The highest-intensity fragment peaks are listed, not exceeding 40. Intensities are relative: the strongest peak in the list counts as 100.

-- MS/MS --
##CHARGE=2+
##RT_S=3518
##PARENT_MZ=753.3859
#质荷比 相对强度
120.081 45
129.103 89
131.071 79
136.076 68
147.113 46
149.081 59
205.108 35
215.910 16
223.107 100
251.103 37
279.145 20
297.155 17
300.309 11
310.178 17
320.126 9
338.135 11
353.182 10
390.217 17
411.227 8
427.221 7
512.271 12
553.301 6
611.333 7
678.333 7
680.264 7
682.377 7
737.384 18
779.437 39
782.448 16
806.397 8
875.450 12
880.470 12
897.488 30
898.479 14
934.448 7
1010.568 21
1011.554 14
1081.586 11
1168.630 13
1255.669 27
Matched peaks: Imm-F 120.08, y1-H2O 129.10, Imm-Y 136.08, y1 147.11, a2 223.11, b2 251.10, b3-H2O 320.13, b3 338.14, y7 897.49, y8 1010.57, y10 1168.63, y11 1255.67
Top candidate: SYSSAIDFFNVKK
P(correct): 0.99
Runners-up: none found
Modified residues: none; Mass error: +0.7 ppm; Matched intensity: 50%; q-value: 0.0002; Order not shown by the fragments: S1-Y2, S4-A5, D7-K12

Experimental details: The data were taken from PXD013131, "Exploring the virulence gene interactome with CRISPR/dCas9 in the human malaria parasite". The biological material was derived from Plasmodium falciparum 3D7. For digestion, trypsin was used. Precursors were fragmented using HCD; instrument: Q Exactive HF-X.